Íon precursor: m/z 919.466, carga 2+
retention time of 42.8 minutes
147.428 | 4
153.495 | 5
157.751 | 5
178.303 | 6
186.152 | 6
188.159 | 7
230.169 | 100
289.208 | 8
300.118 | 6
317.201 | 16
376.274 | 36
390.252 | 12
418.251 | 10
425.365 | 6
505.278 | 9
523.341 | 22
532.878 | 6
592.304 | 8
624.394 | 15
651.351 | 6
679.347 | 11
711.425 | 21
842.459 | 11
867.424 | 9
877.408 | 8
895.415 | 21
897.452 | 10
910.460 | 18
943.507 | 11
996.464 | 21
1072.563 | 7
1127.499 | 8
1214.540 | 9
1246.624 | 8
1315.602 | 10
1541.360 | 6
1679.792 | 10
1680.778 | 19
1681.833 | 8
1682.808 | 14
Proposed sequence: (tmt)-STSSSSETMSTFK(tmt)
P(correct): 99%
Modified residues: a TMT 6/10/11-plex tag on the N-terminus and a TMT 6/10/11-plex tag on K13
Chemical formula: C71[13C]8H130N16[15N]2O29S
Monoisotopic mass: 1836.9181 Da
Backbone bonds with an ion: 12 of 12
Protein's organism: Mus musculus
Neutral mass: 1836.917 Da
Order not shown by the fragments: none
Peak assignments: 230.169 (whole tag), 376.274 (y1), 523.341 (y2), 895.415 (b7), 711.425 (y4), 996.464 (b8), 910.460 (p-H2O++), 317.201 (b1), 624.394 (y3), 390.252 (a2), 943.507 (y6), 679.347 (b5), 842.459 (y5), 418.251 (b2), 1315.602 (b11), 505.278 (b3), 1214.540 (b10), 867.424 (a7), 1127.499 (b9), 1246.624 (y9), 289.208 (a1), 592.304 (b4), 877.408 (b7-H2O), 1072.563 (y7), 651.351 (a5)

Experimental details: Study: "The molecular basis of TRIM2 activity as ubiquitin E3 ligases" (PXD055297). Organisms in this study: Homo sapiens and Mus musculus. Conditions of this sample: method: TMT isobaric labelling, high pH reversed-phase fractionation, nanoLC-MS/MS DDA; fraction: fraction 11. Protease for the digest: trypsin. Fragmented by HCD.